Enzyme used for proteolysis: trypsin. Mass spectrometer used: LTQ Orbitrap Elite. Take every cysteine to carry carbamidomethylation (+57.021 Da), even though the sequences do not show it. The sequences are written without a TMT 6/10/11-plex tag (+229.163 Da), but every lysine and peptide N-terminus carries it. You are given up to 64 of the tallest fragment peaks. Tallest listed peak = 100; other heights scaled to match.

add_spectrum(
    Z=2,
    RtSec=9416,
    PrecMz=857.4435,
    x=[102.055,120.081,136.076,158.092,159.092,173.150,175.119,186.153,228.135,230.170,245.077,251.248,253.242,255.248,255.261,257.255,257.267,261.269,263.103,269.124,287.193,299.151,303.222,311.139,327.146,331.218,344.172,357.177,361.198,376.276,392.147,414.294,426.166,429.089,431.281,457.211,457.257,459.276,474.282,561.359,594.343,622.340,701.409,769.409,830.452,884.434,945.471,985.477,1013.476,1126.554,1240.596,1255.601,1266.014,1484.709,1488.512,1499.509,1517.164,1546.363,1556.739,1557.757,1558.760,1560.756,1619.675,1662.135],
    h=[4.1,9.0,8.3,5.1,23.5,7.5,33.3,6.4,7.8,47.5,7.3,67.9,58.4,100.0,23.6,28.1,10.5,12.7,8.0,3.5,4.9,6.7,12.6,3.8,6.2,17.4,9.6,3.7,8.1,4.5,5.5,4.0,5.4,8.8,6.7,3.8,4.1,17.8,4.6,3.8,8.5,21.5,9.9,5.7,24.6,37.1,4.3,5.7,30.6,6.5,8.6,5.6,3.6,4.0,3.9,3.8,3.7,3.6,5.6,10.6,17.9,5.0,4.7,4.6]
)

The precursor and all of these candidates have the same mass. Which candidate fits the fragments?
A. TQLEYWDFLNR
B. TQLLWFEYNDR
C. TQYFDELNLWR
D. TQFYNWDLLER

C fits best.

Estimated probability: 0.99
Matched peaks: cleaved tag = 230.170 | b5 = 884.434 | y1 = 175.119 | b6 = 1013.476 | y6 = 830.452 | immonium W = 159.092 | b3 = 622.340 | b2 = 459.276 | b1 = 331.218 | a1 = 303.222 | y5 = 701.409 | y2-NH3 = 344.172 | immonium F = 120.081 | b8 = 1240.596 | a3 = 594.343 | immonium Y = 136.076 | y2 = 361.198 | a2 = 431.281 | b7 = 1126.554 | a6 = 985.477 | b4 = 769.409 | y9 = 1255.601 | int FDE = 392.147 | int YFD = 426.166 | y1-NH3 = 158.092 | y3 = 474.282 | y7 = 945.471 | immonium E = 102.055 | y3-NH3 = 457.257 | int ELN = 357.177